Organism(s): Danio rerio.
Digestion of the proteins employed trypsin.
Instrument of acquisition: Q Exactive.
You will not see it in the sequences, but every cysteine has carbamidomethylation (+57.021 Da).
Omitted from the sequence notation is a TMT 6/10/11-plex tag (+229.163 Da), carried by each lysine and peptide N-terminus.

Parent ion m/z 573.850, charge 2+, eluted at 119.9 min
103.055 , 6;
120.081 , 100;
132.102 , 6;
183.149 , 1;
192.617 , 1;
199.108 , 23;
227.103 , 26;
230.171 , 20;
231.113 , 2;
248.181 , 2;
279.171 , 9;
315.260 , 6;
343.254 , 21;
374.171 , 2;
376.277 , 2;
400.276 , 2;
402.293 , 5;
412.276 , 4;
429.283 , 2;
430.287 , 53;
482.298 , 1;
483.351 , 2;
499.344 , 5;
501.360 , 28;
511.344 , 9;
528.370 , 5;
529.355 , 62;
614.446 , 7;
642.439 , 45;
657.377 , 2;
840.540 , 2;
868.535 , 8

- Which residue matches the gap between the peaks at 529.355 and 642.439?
  The peaks are 113.084 apart, matching leucine or isoleucine (L/I) with residue mass 113.084.

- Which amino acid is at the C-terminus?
  It is leucine or isoleucine (L/I).

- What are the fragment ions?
  immonium F = 120.081 | b3 = 529.355 | b2 = 430.287 | b4 = 642.439 | a3 = 501.360 | internal PE = 227.103 | internal PE-CO = 199.108 | b1 = 343.254 | cleaved tag = 230.171 | b3-H2O = 511.344 | y2 = 279.171 | b6 = 868.535 | a4 = 614.446 | y1 = 132.102 | a1 = 315.260 | a2 = 402.293 | b2-H2O = 412.276 | a6 = 840.540 | internal PEF = 374.171

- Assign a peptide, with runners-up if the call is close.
  LSVIPEFL (high, 99%)

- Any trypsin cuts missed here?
  The peptide contains none.